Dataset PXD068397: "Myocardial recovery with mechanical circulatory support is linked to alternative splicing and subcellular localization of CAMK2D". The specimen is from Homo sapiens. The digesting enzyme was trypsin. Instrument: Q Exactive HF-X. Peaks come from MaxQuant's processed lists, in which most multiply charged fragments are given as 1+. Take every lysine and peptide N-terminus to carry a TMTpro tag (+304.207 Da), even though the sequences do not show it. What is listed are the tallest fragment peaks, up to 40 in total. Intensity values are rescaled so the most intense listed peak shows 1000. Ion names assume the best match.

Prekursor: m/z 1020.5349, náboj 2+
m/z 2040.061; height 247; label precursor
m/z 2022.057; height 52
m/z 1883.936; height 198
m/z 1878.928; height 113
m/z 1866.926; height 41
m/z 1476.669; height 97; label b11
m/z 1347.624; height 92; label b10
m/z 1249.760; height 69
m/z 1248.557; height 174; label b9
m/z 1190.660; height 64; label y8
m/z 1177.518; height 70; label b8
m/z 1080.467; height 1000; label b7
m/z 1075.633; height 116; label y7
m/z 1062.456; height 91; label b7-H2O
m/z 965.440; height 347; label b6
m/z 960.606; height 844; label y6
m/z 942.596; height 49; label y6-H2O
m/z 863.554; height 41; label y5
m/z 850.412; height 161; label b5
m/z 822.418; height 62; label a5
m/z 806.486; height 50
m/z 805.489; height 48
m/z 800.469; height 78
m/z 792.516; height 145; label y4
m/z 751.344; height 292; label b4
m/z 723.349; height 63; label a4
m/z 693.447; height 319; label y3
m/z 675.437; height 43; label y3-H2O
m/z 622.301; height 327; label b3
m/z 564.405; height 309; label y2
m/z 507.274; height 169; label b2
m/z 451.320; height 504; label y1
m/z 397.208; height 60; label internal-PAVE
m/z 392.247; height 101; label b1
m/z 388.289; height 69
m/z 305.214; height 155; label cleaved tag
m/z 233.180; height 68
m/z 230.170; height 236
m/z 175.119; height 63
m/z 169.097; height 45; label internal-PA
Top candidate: SDDEVDDPAVELK (prob. 99%)
Monoisotopic mass: 2039.0556 Da
Precursor mass error: -0.2 ppm
Source protein: Collagen alpha-3(VI) chain (COL6A3, P12111)
Location: 1348-1360
Observed mass: 2039.055 Da
Order not shown by the fragments: none